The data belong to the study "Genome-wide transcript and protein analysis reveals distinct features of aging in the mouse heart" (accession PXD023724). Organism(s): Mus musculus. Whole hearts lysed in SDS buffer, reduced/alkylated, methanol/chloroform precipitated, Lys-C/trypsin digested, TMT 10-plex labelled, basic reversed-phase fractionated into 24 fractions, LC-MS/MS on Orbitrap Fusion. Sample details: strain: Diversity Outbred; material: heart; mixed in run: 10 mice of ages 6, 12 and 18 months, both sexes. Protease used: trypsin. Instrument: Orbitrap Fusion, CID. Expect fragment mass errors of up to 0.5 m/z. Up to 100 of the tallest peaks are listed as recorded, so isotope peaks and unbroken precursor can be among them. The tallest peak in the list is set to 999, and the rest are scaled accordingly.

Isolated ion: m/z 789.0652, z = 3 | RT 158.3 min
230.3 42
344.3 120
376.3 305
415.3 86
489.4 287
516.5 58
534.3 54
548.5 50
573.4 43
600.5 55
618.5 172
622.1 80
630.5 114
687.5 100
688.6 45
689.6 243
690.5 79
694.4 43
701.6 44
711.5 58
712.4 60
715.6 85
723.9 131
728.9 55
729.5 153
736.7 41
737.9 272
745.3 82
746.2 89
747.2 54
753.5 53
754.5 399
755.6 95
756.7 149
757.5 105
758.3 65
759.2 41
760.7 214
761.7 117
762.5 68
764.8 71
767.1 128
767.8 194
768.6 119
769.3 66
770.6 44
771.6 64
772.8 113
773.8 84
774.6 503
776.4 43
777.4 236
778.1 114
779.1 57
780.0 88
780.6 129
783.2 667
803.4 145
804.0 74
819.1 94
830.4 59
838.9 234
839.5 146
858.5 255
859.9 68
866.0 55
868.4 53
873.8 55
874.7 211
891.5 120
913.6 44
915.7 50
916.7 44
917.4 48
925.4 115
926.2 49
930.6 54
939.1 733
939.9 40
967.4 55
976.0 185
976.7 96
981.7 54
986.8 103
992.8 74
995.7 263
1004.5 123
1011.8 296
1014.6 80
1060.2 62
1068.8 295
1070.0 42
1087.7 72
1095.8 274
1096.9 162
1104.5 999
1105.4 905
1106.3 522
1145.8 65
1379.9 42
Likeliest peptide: no peptide assigned